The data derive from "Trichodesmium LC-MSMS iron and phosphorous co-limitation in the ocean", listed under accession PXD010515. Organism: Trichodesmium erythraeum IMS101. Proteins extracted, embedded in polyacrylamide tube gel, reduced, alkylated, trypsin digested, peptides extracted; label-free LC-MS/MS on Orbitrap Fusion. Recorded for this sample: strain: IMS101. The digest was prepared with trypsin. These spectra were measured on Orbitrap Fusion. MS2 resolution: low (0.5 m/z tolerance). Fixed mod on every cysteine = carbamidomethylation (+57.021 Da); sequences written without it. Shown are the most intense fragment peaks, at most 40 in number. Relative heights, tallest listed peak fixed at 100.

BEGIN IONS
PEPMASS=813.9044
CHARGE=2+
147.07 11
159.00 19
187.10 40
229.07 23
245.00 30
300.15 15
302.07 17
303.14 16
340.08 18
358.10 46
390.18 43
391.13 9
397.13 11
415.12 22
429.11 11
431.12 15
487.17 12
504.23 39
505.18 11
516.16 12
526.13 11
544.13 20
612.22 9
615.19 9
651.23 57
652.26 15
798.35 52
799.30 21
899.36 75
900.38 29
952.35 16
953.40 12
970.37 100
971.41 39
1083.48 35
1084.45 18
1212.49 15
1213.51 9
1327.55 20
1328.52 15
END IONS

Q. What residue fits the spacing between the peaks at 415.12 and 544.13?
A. Subtraction gives 129.01, which matches the residue mass of glutamate (E) (129.04).

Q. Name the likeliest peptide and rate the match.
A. GEIDELATFFNSGVK
Posterior probability: 99%

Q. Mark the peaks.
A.
147.07 y1
159.00 a2
187.10 b2
229.07 y2-NH3
300.15 b3
303.14 y3
390.18 y4
391.13 y4 iso1
397.13 b4-H2O
415.12 b4
487.17 y5-NH3
504.23 y5
505.18 y5 iso1
516.16 a5
526.13 b5-H2O
544.13 b5
651.23 y6
652.26 y6 iso1
798.35 y7
799.30 y7 iso1
899.36 y8
900.38 y8 iso1
952.35 y9-H2O
970.37 y9
971.41 y9 iso1
1083.48 y10
1084.45 y10 iso1
1212.49 y11
1213.51 y11 iso1
1327.55 y12
1328.52 y12 iso1

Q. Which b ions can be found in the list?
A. b2, b3, b4 and b5.

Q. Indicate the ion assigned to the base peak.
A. mz=970.37; ion=y9; description=the last 9 residues (ATFFNSGVK), charge 1+